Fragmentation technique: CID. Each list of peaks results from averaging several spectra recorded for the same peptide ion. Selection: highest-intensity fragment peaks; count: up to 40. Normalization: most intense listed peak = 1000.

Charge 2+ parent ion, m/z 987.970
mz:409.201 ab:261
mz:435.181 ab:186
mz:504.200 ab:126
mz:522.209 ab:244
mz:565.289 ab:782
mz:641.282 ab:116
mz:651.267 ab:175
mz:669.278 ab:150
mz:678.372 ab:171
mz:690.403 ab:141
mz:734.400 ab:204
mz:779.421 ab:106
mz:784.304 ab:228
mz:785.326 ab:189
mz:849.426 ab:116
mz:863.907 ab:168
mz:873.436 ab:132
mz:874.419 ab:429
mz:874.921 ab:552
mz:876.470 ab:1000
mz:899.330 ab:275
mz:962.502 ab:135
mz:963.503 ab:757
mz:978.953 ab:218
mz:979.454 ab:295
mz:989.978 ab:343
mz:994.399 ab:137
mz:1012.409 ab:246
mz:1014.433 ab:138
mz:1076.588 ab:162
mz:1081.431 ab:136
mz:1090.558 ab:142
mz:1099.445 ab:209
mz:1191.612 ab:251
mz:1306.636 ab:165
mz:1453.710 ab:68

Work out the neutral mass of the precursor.
Neutral mass = 2 × (m/z − 1.00728) = 1973.925 Da.

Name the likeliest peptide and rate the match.
FTADSFDDLSPTIGVDFK
How sure: 0.99
Could also be: none close

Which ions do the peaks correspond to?
| m/z | ion |
|---|---|
| 409.201 | y3 |
| 435.181 | b4 |
| 504.200 | b5-H2O |
| 522.209 | b5 |
| 565.289 | y5 |
| 641.282 | a6 |
| 651.267 | b6-H2O |
| 669.278 | b6 |
| 678.372 | y6 |
| 779.421 | y7 |
| 784.304 | b7 |
| 863.907 | y16(2+) |
| 876.470 | y8 |
| 899.330 | b8 |
| 963.503 | y9 |
| 978.953 | precursor-H2O(2+) |
| 979.454 | precursor-NH3(2+) |
| 994.399 | b9-H2O |
| 1012.409 | b9 |
| 1076.588 | y10 |
| 1081.431 | b10-H2O |
| 1099.445 | b10 |
| 1191.612 | y11 |
| 1306.636 | y12 |
| 1453.710 | y13 |

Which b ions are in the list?
b4, b5, b6, b7, b8, b9 and b10.